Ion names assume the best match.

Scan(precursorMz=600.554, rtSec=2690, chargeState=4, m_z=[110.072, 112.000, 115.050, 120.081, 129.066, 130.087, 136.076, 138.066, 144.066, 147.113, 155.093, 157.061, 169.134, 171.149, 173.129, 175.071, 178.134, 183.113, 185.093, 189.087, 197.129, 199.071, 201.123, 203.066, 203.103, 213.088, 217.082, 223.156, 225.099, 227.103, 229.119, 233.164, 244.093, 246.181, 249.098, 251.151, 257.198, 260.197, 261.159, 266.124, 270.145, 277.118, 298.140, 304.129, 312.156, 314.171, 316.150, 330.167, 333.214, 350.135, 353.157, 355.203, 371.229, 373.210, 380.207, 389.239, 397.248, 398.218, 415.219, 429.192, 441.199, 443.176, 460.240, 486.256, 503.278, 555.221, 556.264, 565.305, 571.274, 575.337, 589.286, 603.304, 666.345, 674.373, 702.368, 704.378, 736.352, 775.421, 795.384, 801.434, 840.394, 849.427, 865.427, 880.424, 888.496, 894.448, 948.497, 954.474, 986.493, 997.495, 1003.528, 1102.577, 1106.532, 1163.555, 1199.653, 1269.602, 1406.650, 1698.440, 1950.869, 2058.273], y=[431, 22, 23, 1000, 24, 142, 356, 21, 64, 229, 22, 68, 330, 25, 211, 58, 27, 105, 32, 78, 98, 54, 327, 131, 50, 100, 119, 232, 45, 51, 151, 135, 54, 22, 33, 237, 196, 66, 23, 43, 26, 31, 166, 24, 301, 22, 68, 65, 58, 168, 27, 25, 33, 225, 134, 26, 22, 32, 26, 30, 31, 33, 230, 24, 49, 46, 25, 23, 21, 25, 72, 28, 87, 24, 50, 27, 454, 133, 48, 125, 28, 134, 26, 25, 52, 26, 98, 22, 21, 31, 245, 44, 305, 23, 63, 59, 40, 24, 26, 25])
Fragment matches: 147.11 is y1 | 260.20 is y2 | 389.24 is y3 | 503.28 is y4 | 666.35 is y5 | 795.38 is y6 | 894.45 is y7 | 1106.53 is y9 | 1269.60 is y10 | 1406.65 is y11 | 229.12 is b2 | 330.17 is b3 | 130.09 is y1-NH3 | 371.23 is y3-H2O | 486.26 is y4-NH3 | 312.16 is b3-H2O | 201.12 is a2 | 298.14 is int(DTV-H2O) | 316.15 is int(DTV) | 353.16 is int(SHQ) | 415.22 is int(DTVV) | 441.20 is int(PDVE) | 110.07 is imm(H) | 136.08 is imm(Y)
Match: IDTVVLSHQHYPDVEYNELK (confidence 99%)
Chemical formula: C108H163N27O35 | Calculated mass: 2398.1805 Da | Bonds covered: 12 of 19 | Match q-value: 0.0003 | Protein: S-adenosylmethionine synthase (metK, S6A5A6) | Residues: 235-254 | Observed mass: 2398.187 Da | Order not fixed by the main ion series: I1-D2, V4-Q9, P12-D13
Probable co-eluting peptide: SDFIFESPEK, charge 2, m/z 599.79; its peaks: 203.07 is b2 | 350.14 is b3 | 373.21 is y3 | 460.24 is y4 | 589.29 is y5 | 736.35 is y6

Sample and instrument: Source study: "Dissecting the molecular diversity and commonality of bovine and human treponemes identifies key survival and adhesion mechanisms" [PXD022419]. Experimental condition: organism: Treponema pedis; material: cell pellet. Digestion of the proteins employed trypsin. MS used: Q Exactive.